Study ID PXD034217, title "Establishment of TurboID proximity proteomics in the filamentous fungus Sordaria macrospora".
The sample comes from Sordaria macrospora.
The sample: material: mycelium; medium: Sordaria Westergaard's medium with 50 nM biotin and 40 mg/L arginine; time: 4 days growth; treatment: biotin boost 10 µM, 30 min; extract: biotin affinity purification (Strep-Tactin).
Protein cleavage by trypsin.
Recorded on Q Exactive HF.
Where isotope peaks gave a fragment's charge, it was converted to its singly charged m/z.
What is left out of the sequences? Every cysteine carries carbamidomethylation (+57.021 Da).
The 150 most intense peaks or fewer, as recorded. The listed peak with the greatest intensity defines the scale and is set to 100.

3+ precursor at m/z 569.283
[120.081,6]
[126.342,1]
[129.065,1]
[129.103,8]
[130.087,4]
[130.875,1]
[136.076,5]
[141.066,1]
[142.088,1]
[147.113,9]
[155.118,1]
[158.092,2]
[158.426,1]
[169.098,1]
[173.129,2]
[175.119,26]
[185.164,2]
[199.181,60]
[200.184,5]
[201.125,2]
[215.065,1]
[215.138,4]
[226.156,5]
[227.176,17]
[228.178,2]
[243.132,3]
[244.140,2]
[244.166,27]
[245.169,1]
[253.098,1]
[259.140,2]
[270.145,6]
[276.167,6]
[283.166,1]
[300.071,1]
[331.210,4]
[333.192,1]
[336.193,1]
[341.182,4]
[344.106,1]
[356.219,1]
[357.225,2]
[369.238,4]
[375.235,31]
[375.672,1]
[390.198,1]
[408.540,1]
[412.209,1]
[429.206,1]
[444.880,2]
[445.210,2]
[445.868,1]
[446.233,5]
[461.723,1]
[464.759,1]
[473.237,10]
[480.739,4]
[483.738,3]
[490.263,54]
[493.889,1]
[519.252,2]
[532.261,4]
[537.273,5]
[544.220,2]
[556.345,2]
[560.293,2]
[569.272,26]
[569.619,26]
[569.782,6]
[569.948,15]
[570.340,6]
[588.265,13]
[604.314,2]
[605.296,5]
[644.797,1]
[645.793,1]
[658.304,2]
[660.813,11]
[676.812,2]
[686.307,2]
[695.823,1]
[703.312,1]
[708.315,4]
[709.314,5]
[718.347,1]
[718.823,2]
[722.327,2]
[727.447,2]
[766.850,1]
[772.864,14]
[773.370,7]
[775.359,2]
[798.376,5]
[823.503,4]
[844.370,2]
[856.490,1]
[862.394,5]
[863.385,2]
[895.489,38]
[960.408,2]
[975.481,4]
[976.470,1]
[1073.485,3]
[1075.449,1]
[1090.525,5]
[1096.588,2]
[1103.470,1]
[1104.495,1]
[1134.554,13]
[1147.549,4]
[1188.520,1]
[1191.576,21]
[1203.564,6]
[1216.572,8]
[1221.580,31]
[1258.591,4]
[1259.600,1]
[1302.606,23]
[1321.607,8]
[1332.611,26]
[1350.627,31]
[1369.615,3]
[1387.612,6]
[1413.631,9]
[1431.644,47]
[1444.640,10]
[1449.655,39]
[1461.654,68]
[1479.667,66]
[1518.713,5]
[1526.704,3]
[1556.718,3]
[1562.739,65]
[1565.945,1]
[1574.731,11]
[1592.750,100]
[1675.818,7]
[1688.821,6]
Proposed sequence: ILEESPAPLLDDVTR with a calcium ion in place of two protons (+37.947 Da) (unlocalised) (90%)
From protein: Uncharacterized protein (SMACR_01282, A0A8S8ZXI4); Position in protein: 288-302; Species: Sordaria macrospora; Neutral mass: 1704.827 Da
Labelled peaks:
175.119 y1
276.167 y2
375.235 y3
490.263 y4
483.738 y8²⁺
519.252 y9²⁺
1134.554 y10
1221.580 y11
1350.627 y12
1479.667 y13
1592.750 y14
227.176 b2
356.219 b3
1216.572 b11
158.092 y1-NH3
259.140 y2-NH3
357.225 y3-H2O
473.237 y4-NH3
1203.564 y11-H2O
1332.611 y12-H2O
1461.654 y13-H2O
1574.731 y14-H2O
199.181 a2
169.098 int. PA
173.129 int. VT-CO
201.125 int. VT
200.184 a2 M+1
228.178 b2 M+1